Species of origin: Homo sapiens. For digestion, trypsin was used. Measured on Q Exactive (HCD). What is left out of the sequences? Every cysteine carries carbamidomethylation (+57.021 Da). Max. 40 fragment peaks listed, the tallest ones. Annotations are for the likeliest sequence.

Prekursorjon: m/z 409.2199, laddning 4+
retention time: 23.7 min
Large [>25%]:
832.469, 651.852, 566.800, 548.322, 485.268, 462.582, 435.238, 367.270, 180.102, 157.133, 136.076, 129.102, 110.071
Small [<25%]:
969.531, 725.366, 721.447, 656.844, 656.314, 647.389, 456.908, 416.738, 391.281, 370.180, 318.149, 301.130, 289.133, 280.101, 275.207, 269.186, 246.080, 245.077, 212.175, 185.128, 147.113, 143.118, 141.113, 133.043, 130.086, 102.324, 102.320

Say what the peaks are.
147.11 = y1; 275.21 = y2; 435.24 = y3; 548.32 = y4; 647.39 = y5; 832.47 = y7; 416.74 = y7²⁺; 969.53 = y8; 485.27 = y8²⁺; 566.80 = y9²⁺; 651.85 = y11²⁺; 725.37 = y12²⁺; 185.13 = b2; 129.10 = y1-H2O; 130.09 = y1-NH3; 157.13 = a2; 289.13 = internal CK; 301.13 = internal YH; 318.15 = internal LM[+15.9949]G; 110.07 = Imm-H; 133.04 = Imm-C(cam); 136.08 = Imm-Y

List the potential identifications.
ALM[+15.9949]GLYHGQVLCKK - confident

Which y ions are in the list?
y1, y2, y3, y4, y5, y7, y8, y9, y11 and y12.